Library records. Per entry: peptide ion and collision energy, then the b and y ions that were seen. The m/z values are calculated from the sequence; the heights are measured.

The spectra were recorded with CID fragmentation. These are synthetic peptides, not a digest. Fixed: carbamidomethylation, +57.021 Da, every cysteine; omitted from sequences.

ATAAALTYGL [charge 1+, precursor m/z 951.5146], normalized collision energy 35
386.203 3.4 "b5",
453.234 6.9 "y4",
499.287 27.6 "b6",
566.318 13.8 "y5",
600.335 44.8 "b7",
637.356 10.3 "y6",
708.393 6.9 "y7",
763.398 100.0 "b8",
779.430 6.9 "y8",
820.420 51.7 "b9"

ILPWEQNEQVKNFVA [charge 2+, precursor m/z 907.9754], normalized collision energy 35
578.330 12.0 "y5",
588.804 2.0 "y10 2+",
639.350 2.0 "b5",
677.398 3.0 "y6",
683.362 1.0 "b11 2+",
740.383 3.0 "b12 2+",
767.409 3.0 "b6",
794.891 100.0 "y13 2+",
805.457 10.0 "y7",
813.917 41.0 "b13 2+",
851.433 2.0 "y14 2+",
863.452 49.0 "b14 2+",
881.452 3.0 "b7",
934.499 1.0 "y8",
1010.494 4.0 "b8",
1048.542 2.0 "y9",
1138.553 4.0 "b9",
1176.601 2.0 "y10",
1237.621 21.0 "b10",
1305.643 2.0 "y11",
1365.716 3.0 "b11",
1479.759 1.0 "b12",
1588.775 2.0 "y13"

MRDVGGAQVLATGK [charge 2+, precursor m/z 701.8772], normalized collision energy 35
204.134 8.0 "y2",
288.149 10.0 "b2",
305.182 43.0 "y3",
344.166 2.0 "b7 2+",
358.719 14.0 "y7 2+",
376.219 45.0 "y4",
394.237 4.0 "y8 2+",
403.176 22.0 "b3",
408.195 9.0 "b8 2+",
422.748 1.0 "y9 2+",
457.729 22.0 "b9 2+",
489.303 37.0 "y5",
500.793 12.0 "y11 2+",
502.244 9.0 "b4",
514.271 15.0 "b10 2+",
549.790 5.0 "b11 2+",
558.306 8.0 "y12 2+",
559.266 7.0 "b5",
588.372 18.0 "y6",
600.314 9.0 "b12 2+",
616.287 11.0 "b6",
628.824 18.0 "b13 2+",
636.357 5.0 "y13 2+",
687.324 17.0 "b7",
716.430 4.0 "y7",
787.467 10.0 "y8",
815.383 43.0 "b8",
844.489 7.0 "y9",
901.510 22.0 "y10",
914.451 84.0 "b9",
1000.579 38.0 "y11",
1027.535 100.0 "b10",
1098.572 95.0 "b11",
1115.605 22.0 "y12",
1199.620 48.0 "b12",
1256.642 27.0 "b13"

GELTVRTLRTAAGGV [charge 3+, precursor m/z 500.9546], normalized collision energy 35
175.108 3.6 "y2",
187.071 8.4 "b2",
232.129 3.6 "y3",
300.155 4.8 "b3",
303.166 3.6 "y4",
328.690 4.8 "b6 2+",
401.203 3.6 "b4",
423.246 2.4 "y9 2+",
435.756 4.8 "b8 2+",
475.251 3.6 "y6",
513.806 4.8 "b9 2+",
550.830 10.8 "y11 2+",
599.849 10.8 "b11 2+",
601.354 45.8 "y12 2+",
631.352 6.0 "y7",
635.367 37.4 "b12 2+",
656.373 3.6 "b6",
657.896 98.8 "y13 2+",
663.878 44.6 "b13 2+",
692.389 100.0 "b14 2+",
744.436 1.2 "y8",
845.484 2.4 "y9"

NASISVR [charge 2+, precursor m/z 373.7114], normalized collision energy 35
175.119 2.0 "y1",
186.087 43.0 "b2",
273.119 7.0 "b3",
274.187 3.0 "y2",
316.690 2.0 "y6 2+",
361.219 25.0 "y3",
386.203 3.0 "b4",
474.303 31.0 "y4",
561.336 100.0 "y5",
632.373 3.0 "y6"

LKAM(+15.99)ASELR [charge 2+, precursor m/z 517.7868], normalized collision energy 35
175.119 4.0 "y1",
242.186 23.0 "b2",
288.203 56.0 "y2",
313.223 6.0 "b3",
397.197 2.0 "y7 2+",
417.246 4.0 "y3",
460.259 4.0 "b4",
461.245 50.0 "y8 2+",
504.278 13.0 "y4",
531.296 3.0 "b5",
575.315 21.0 "y5",
618.328 1.0 "b6",
722.350 22.0 "y6",
747.371 34.0 "b7",
793.387 100.0 "y7",
860.455 4.0 "b8"

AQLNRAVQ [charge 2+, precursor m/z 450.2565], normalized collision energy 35
147.076 31.0 "y1",
200.103 27.0 "b2",
246.145 13.0 "y2",
313.187 8.0 "b3",
317.182 2.0 "y3",
327.688 2.0 "b6 2+",
350.709 3.0 "y6 2+",
377.222 7.0 "b7 2+",
414.738 6.0 "y7 2+",
427.230 4.0 "b4",
473.283 4.0 "y4",
583.331 5.0 "b5",
587.326 24.0 "y5",
654.368 17.0 "b6",
700.410 60.0 "y6",
753.437 100.0 "b7"

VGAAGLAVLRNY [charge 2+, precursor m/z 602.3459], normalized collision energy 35
182.081 1.0 "y1",
228.134 5.0 "b3",
296.124 27.0 "y2",
299.171 8.0 "b4",
356.193 6.0 "b5",
368.211 2.0 "y6 2+",
424.753 10.0 "y7 2+",
452.225 55.0 "y3",
453.264 10.0 "y8 2+",
454.787 22.0 "b10 2+",
469.277 35.0 "b6",
488.782 7.0 "y9 2+",
511.809 68.0 "b11 2+",
524.301 11.0 "y10 2+",
540.314 34.0 "b7",
552.812 5.0 "y11 2+",
565.309 61.0 "y4",
639.382 28.0 "b8",
664.378 56.0 "y5",
735.415 100.0 "y6",
752.466 29.0 "b9",
848.499 13.0 "y7",
905.520 35.0 "y8",
908.568 83.0 "b10",
976.557 14.0 "y9",
1022.611 4.0 "b11",
1047.595 2.0 "y10",
1104.616 3.0 "y11"

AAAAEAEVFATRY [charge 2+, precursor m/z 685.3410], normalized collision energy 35
338.182 5.1 "y2",
414.198 2.6 "b5",
439.230 7.7 "y3",
485.235 5.1 "b6",
510.267 7.7 "y4",
594.804 100.0 "b12 2+",
614.278 5.1 "b7",
657.336 12.8 "y5",
713.346 7.7 "b8",
756.404 5.1 "y6",
860.415 7.7 "b9",
885.446 5.1 "y7",
931.452 10.3 "b10",
956.484 7.7 "y8",
1032.500 5.1 "b11",
1188.601 2.6 "b12"

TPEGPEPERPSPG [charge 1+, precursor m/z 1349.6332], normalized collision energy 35
513.278 7.0 "y5",
739.373 33.0 "y7",
868.416 1.0 "y8",
965.469 4.0 "y9",
993.464 6.0 "b9",
1022.490 100.0 "y10",
1151.533 36.0 "y11",
1177.548 2.0 "b11",
1248.585 3.0 "y12",
1274.601 2.0 "b12"

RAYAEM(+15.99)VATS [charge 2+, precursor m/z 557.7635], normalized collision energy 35
207.098 6.0 "y2",
278.135 1.0 "y3",
377.203 1.0 "y4",
419.200 4.0 "b7 2+",
454.718 13.0 "b8 2+",
505.242 100.0 "b9 2+",
524.238 2.0 "y5",
591.289 1.0 "b5",
738.324 3.0 "b6",
837.392 9.0 "b7",
908.429 26.0 "b8"

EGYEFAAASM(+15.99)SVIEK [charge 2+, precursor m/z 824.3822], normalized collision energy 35
276.155 8.0 "y2",
350.135 3.0 "b3",
389.239 25.0 "y3",
476.244 1.0 "y9 2+",
479.177 6.0 "b4",
488.308 11.0 "y4",
511.763 2.0 "y10 2+",
575.340 20.0 "y5",
585.297 3.0 "y11 2+",
626.246 9.0 "b5",
649.818 2.0 "y12 2+",
697.283 23.0 "b6",
722.375 26.0 "y6",
731.350 5.0 "y13 2+",
759.861 4.0 "y14 2+",
768.320 29.0 "b7",
809.407 78.0 "y7",
839.357 17.0 "b8",
880.444 94.0 "y8",
926.389 9.0 "b9",
951.482 100.0 "y9",
1022.519 72.0 "y10",
1073.424 9.0 "b10",
1160.456 7.0 "b11",
1169.587 34.0 "y11",
1259.525 15.0 "b12",
1298.630 10.0 "y12",
1372.609 15.0 "b13",
1501.651 11.0 "b14"